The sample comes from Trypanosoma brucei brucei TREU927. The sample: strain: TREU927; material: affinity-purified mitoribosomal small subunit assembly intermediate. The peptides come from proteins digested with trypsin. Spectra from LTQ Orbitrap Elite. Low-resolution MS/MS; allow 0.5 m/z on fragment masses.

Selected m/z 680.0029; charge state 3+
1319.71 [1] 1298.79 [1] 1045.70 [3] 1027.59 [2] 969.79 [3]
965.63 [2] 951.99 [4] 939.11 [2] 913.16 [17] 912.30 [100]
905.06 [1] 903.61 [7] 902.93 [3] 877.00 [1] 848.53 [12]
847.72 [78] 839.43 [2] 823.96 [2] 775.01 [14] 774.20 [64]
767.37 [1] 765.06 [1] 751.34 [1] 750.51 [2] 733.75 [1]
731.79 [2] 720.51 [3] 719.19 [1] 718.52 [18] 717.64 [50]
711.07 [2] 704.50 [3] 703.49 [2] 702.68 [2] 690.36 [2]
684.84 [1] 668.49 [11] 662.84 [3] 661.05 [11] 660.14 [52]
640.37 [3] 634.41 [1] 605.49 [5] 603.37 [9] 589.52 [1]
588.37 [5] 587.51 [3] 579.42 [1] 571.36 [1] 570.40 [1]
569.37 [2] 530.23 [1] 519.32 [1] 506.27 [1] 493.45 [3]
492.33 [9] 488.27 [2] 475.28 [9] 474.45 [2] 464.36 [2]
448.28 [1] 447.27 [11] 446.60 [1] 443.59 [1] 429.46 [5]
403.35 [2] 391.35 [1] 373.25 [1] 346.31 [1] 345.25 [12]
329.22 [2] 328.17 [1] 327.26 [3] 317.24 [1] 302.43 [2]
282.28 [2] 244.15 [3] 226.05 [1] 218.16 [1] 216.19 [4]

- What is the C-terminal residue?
  R, arginine.

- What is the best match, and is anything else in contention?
  * TNEFIDPIDDKFPMSIR | 99%

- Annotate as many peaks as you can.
  912.30 -> y15^2+ | 847.72 -> y14^2+ | 774.20 -> y13^2+ | 660.14 -> y11^2+ | 717.64 -> y12^2+ | 345.25 -> b3 | 492.33 -> b4 | 603.37 -> y5 | 475.28 -> b4-NH3 | 588.37 -> b5-NH3 | 605.49 -> b5 | 216.19 -> b2 | 327.26 -> b3-H2O | 720.51 -> b6 | 493.45 -> b4 M+1 | 587.51 -> b5-H2O | 1045.70 -> b9 | 302.43 -> y5^2+ | 589.52 -> b5-NH3 M+1

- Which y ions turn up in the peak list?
  y5, y11, y12, y13, y14 and y15.

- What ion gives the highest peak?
  For m/z 912.30, the assignment is y15^2+: the last 15 residues (EFIDPIDDKFPMSIR), charge 2+.

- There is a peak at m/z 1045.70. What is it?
  The identity of the m/z 1045.70 peak is b9: the first 9 residues (TNEFIDPID), charge 1+.